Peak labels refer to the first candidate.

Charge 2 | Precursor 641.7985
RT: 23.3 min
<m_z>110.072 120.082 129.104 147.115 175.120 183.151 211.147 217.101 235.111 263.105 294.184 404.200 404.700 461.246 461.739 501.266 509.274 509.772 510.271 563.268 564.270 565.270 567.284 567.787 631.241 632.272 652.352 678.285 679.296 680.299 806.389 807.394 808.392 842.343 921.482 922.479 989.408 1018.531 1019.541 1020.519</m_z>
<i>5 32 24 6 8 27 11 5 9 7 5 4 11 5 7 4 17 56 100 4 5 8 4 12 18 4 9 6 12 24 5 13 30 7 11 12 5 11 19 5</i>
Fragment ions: 147.115 y1 +K; 294.184 y2 +F; 652.352 y5 +PNF; 631.241 b5; 842.343 b7 +PN; 989.408 b8 +F; 129.104 y1-H2O; 120.082 imm(F)
Call: DREDDPNFFK
Match probability: 0.75

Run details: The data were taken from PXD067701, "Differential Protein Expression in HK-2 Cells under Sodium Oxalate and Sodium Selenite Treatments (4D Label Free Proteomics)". Sample species: Homo sapiens. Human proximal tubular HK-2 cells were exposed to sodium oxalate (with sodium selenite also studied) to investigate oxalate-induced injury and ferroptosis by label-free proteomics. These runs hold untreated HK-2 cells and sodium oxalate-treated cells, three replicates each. The digesting enzyme was trypsin. Instrument: Q Exactive (fragmentation by HCD).